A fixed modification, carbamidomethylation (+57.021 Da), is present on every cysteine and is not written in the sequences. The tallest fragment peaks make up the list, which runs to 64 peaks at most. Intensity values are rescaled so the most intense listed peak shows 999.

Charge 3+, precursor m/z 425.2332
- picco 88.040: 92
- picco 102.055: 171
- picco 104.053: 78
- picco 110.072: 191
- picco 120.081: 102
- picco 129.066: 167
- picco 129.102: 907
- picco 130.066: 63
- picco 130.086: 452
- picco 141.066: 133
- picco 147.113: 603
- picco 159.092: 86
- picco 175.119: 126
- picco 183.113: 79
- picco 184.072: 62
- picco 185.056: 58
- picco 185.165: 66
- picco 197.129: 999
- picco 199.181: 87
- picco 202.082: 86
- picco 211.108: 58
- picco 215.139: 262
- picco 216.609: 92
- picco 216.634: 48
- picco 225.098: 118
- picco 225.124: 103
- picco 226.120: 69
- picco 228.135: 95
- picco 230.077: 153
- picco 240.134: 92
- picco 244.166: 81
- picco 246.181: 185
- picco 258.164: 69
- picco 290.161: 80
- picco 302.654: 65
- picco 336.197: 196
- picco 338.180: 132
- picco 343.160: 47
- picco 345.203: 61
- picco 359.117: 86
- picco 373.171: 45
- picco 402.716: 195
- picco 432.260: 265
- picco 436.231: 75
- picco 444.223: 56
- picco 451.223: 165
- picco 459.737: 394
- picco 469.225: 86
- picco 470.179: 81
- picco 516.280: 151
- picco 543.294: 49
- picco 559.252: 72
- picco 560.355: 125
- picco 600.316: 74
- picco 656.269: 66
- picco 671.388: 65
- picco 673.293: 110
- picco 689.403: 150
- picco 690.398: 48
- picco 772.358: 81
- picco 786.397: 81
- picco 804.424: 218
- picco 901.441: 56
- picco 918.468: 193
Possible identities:
* ELINDEKWVK [99%]
PTMs: none
Molecular formula: C58H92N14O18
Theoretical neutral mass: 1272.6714 Da
Precursor mass error: +5.0 ppm
Cleavages seen: 8 of 9
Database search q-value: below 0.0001
From protein: Malate dehydrogenase, cytoplasmic (EmuJ_000417100, A0A068Y451)
Stretches of unproven order: E1-L2
Matched peaks:
147.113 → y1+
246.181 → y2+
432.260 → y3+
216.634 → y3++
560.355 → y4+
689.403 → y5+
345.203 → y5++
804.424 → y6+
402.716 → y6++
918.468 → y7+
459.737 → y7++
516.280 → y8++
129.102 → y1-H2O+
130.086 → y1-NH3+
671.388 → y5-H2O+
336.197 → y5-H2O++
901.441 → y7-NH3+
451.223 → y7-NH3++
225.124 → b2-H2O+
102.055 → a1+
215.139 → a2+
202.082 → internal ND-CO
228.135 → internal IN
230.077 → internal ND
343.160 → internal IND
359.117 → internal NDE
373.171 → internal DEK
444.223 → internal EKW
543.294 → internal EKWV
559.252 → internal DEKW
88.040 → Imm-D
159.092 → Imm-W

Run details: Sample organism: Echinococcus multilocularis. Conditions of this sample: material: metacestode vesicle tissue; method: nanoLC C18, Q Exactive, data-dependent label-free. Digested with trypsin. Fragmentation mode: HCD.